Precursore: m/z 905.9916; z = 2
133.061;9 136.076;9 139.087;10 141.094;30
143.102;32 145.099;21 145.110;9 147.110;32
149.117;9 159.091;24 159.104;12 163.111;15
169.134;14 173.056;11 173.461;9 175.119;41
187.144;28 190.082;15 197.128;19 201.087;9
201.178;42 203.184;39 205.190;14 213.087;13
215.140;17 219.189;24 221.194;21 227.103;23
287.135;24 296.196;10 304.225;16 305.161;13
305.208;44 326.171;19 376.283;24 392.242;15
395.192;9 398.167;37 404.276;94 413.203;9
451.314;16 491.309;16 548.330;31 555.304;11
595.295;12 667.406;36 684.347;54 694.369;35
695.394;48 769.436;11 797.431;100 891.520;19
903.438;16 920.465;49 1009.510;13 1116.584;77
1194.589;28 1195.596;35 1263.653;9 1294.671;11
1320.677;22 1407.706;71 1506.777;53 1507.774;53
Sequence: (itraq8)-VSGFPVPEVSWFR 0.99
Elemental formula: C80[13C]7H127N20[15N]O21
Precursor mass error: -1.9 ppm
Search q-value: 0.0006
Neutral mass: 1809.969 Da
Peptide ends: one end was not made by the enzyme
Order not fixed by the main ion series: P5-V6, P7-E8, S10-F12
Matched peaks: imm. W at 159.091, y1 at 175.119, y2-17 at 305.161, internal VPE at 326.171, a1 at 376.283, b1 at 404.276, internal PEVS at 413.203, b2 at 491.309, b3 at 548.330, y4 at 595.295, a4 at 667.406, y5 at 694.369, b4 at 695.394, b6 at 891.520, y7-17 at 903.438, y7 at 920.465, y9 at 1116.584, y10 at 1263.653, y11 at 1320.677, y12 at 1407.706

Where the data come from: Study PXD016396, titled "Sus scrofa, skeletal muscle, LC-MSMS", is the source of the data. Sample source (organism): Sus scrofa domesticus. The sample: run type: fraction series; strain: Duroc x Landrace x Large White crossbred; material: longissimus dorsi skeletal muscle; multiplexed diets: control (1.31% lysine), lysine deficiency (0.83% lysine), lysine rescue, pooled reference; fraction: 14. Digest: trypsin. Fragment spectra were generated by HCD and measured on Orbitrap Fusion.